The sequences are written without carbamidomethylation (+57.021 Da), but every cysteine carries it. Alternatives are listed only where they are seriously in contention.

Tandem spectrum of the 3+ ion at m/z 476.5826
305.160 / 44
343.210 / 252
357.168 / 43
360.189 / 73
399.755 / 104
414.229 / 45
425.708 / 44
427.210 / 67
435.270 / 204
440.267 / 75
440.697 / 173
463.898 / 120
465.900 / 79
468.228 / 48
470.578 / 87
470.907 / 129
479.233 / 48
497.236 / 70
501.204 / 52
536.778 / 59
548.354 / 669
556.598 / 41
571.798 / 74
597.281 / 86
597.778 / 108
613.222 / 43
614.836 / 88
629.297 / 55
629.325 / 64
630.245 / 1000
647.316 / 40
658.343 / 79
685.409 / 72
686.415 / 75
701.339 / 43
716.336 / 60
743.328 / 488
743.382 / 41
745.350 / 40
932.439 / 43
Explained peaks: 435.27 [y3], 548.35 [y4], 685.41 [y5], 343.21 [y5(2+)], 399.76 [y6(2+)], 571.80 [y9(2+)], 630.25 [b5], 743.33 [b6], 440.70 [b7(2+)], 497.24 [b8(2+)], 305.16 [y2-17], 613.22 [b5-17], 470.58 [parent-18(3+)], 470.91 [parent-17(3+)], 501.20 [int(RNDD)]
Candidate: ERNDDIHLLFR, probability 99%
Mods: none
Theoretical neutral mass: 1426.7317 Da
Precursor mass error: -4.0 ppm
Backbone bonds with an ion: 5 of 10
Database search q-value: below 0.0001
Observed mass: 1426.726 Da
Order not shown by the fragments: E1-R2, N3-D5, L9-R11

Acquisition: The sample was obtained from Flavobacterium sp. F52. Recorded for this sample: strain: DSM2064 (UW101); material: whole cells; medium: minimal A medium with glucose. The peptides result from digestion with trypsin. Mass spectrometer used: Orbitrap Fusion.